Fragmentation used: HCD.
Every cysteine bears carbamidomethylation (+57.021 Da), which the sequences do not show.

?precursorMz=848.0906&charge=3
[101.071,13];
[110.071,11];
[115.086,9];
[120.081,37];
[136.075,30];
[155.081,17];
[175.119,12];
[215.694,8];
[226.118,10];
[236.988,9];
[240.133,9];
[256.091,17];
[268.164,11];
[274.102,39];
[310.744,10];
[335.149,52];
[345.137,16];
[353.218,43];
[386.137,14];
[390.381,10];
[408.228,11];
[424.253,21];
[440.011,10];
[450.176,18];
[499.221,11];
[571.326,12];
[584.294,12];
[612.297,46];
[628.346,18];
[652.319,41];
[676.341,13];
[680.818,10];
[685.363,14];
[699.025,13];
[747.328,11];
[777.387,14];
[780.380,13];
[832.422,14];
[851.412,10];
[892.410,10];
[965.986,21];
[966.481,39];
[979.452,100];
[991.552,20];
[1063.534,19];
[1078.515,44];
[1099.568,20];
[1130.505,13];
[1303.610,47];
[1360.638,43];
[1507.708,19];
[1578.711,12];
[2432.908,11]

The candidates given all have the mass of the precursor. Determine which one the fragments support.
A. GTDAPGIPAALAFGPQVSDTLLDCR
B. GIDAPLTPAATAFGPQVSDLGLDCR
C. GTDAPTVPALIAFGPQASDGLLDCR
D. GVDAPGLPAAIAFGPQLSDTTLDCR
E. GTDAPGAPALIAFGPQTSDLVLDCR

GTDAPGIPAALAFGPQVSDTLLDCR, candidate A.

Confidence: 99%
Matched peaks: 101.071 is imm(Q) | 120.081 is imm(F) | 155.081 is int PG | 175.119 is y1 | 226.118 is int PQ | 240.133 is int PAA | 256.091 is b3-18 | 268.164 is int PGI | 274.102 is b3 | 335.149 is y2 | 345.137 is b4 | 353.218 is int IPAA | 424.253 is int PAALA | 450.176 is y3 | 499.221 is b6 | 612.297 is b7 | 652.319 is y11^2 | 676.341 is y5 | 680.818 is y12^2 | 777.387 is y6 | 780.380 is b9 | 851.412 is b10 | 892.410 is y7 | 965.986 is y18^2 | 966.481 is y18^2 13C | 979.452 is y8 | 1078.515 is y9 | 1099.568 is y21^2 | 1303.610 is y11 | 1360.638 is y12 | 1507.708 is y13